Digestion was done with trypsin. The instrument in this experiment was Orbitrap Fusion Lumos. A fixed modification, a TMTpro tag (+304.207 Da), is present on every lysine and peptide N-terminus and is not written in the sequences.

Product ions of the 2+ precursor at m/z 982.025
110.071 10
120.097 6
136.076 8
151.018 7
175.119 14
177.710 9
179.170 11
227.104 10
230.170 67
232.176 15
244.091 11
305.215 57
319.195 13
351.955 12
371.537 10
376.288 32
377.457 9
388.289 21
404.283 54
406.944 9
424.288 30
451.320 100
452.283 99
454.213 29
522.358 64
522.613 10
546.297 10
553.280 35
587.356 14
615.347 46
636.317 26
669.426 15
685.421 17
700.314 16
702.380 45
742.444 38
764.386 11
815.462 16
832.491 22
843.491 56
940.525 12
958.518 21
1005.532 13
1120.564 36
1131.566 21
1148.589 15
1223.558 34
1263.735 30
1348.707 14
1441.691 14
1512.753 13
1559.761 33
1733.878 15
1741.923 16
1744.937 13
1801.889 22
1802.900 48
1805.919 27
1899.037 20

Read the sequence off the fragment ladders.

Precursor m/z = 982.025, charge = 2+, neutral mass = 1962.035 Da.

Starting from water plus a proton (19.018), the y series reads from the C-terminus:
y1 451.320: +432.302 = K(+304.21)
y2 522.358: +71.038 = A
y3 685.421: +163.063 = Y
y4 742.444: +57.023 = G
y5 843.491: +101.047 = T
y6 958.518: +115.027 = D
y7 1148.589: +190.071 = W(+3.99)
y9 1348.707: +200.118 = a gap that fits L/I + S, or T + V (order open)
Gap from the last y ion to MH+: 614.34 = a gap that fits F + Y, after taking off the terminal +304.21 (order open)

b ladder, starting at 1.007 for a proton, read from the N-terminus:
b1 452.283: +451.276 = F with the terminal +304.21
b2 615.347: +163.064 = Y
b3 702.380: +87.033 = S
b4 815.462: +113.082 = L/I
b5 1005.532: +190.070 = W(+3.99)
b6 1120.564: +115.032 = D
b ion 1441.691: +321.127 = unidentified residues
Whole peptide (MH+, less water) minus the last b ion: 503.34 = a gap that fits A + K(+304.21) (order open)

Peptide matched to the spectrum: FYSLW(kyn)DTGYAK, computed mass 1962.038 Da. The steps do not tell L from I, so the letters chosen there are not shown by the ladders.

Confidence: high, 90%
Annotated peaks: 136.076 (imm Y), 305.215 (tag ion), 424.288 (a1), 451.320 (y1), 452.283 (b1), 522.358 (y2), 587.356 (a2), 615.347 (b2), 685.421 (y3), 702.380 (b3), 742.444 (y4), 815.462 (b4), 843.491 (y5), 958.518 (y6), 1005.532 (b5), 1120.564 (b6), 1131.566 (y7-NH3), 1148.589 (y7), 1348.707 (y9), 1441.691 (b9)